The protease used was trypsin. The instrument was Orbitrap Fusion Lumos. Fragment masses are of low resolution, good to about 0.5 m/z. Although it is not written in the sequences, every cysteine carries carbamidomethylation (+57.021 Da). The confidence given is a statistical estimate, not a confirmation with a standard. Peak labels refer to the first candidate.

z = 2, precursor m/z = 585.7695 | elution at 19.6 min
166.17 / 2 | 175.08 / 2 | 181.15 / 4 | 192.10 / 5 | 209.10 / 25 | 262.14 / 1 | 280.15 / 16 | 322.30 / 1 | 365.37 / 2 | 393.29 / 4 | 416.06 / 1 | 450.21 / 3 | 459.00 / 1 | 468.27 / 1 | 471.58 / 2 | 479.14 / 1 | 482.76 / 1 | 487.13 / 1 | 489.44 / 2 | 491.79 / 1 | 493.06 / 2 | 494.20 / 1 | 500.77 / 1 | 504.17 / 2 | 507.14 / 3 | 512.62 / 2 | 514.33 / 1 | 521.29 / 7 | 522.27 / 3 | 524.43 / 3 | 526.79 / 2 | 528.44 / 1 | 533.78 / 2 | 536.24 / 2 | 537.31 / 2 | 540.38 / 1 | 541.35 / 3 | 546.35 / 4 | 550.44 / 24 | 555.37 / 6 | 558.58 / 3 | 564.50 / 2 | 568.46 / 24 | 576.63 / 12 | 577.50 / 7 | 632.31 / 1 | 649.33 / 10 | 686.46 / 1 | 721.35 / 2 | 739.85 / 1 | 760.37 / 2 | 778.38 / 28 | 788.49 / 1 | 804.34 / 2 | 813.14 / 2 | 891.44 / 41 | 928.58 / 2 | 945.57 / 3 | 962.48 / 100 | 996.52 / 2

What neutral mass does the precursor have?
From (m/z − 1.00728) × 2 we get 1169.524 Da.

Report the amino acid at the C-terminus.
That is arginine (R).

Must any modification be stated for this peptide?
No.

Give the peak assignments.
181.15 is a_2; 192.10 is b_2-NH3; 209.10 is b_2; 280.15 is b_3; 393.29 is b_4; 450.21 is y_3; 521.29 is y_4; 522.27 is b_5; 541.35 is y_9-H2O 2+; 550.44 is y_9 2+; 576.63 is p-H2O 2+; 649.33 is y_5; 760.37 is y_6-H2O; 778.38 is y_6; 891.44 is y_7; 945.57 is y_8-NH3; 962.48 is y_8

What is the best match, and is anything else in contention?
AHAIEQACDR
Match confidence: very strong